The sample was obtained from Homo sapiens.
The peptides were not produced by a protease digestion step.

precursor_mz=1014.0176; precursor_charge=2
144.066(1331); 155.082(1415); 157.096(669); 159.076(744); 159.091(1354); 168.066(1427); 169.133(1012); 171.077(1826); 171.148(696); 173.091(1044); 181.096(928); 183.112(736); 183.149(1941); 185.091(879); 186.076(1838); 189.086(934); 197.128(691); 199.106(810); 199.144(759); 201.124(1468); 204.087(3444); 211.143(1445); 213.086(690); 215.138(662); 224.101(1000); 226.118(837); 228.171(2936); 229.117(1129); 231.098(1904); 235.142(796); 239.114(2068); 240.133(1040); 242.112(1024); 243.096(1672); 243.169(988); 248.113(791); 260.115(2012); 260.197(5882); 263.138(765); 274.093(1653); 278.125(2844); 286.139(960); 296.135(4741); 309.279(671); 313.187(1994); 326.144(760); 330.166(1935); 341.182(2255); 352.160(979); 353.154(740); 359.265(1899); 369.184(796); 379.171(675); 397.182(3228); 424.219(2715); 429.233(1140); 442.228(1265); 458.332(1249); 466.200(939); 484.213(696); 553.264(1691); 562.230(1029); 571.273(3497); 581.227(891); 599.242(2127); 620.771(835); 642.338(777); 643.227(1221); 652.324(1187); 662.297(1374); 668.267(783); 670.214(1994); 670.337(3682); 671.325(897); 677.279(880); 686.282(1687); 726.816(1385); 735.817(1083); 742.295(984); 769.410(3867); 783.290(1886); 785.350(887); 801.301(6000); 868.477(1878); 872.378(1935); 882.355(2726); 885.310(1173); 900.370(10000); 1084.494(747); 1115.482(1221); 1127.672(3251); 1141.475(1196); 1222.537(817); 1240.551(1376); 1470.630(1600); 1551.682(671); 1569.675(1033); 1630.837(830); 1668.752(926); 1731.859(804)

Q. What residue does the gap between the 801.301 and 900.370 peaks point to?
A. The two peaks differ by 99.069; this matches valine (V), residue mass 99.068.

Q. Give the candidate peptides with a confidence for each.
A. ASHTSDSDVPSGVTEVVVKL
Certainty: 99%
Competing matches: none found

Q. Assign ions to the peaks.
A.
  900.370 b9
  801.301 b8
  260.197 y2
  296.135 b3
  571.273 int PSGVTE
  1127.672 y11
  397.182 b4
  228.171 int VK
  278.125 b3-H2O
  882.355 b9-H2O
  341.182 int VPSG
  599.242 b6
  239.114 int HT
  330.166 int VTE
  872.378 a9
  231.098 int TE
  359.265 y3
  783.290 b8-H2O
  171.077 int TS-H2O
  686.282 b7
  1470.630 b15
  201.124 int VT
  726.816 b15-H2O 2+
  1240.551 b13
  662.297 b14-H2O 2+
  442.228 int PSGVT
  458.332 y4
  1141.475 b12
  429.233 int VTEV
  229.117 int EV
  735.817 b15 2+
  1569.675 b16
  562.230 b12-H2O 2+
  242.112 int PSG
  169.133 int VP-CO
  224.101 int PSG-H2O
  243.169 y2-NH3
  466.200 b5-H2O
  189.086 int TS
  1668.752 b17
  581.227 b6-H2O
  785.350 b16 2+
  185.091 int PS
  620.771 b13 2+
  1630.837 y16
  1222.537 b13-H2O
  668.267 b7-H2O
  326.144 int SHT
  199.144 int VV
  159.076 b2
  183.112 int VT-H2O
  171.148 int VV-CO
  484.213 b5
  197.128 int VP
  213.086 int TE-H2O
  379.171 b4-H2O
  1551.682 b16-H2O
  157.096 int GV

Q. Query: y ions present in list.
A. y2, y3, y4, y11 and y16.

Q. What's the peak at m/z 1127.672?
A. Peak at m/z 1127.672, assigned y11: the last 11 residues (PSGVTEVVVKL), charge 1+.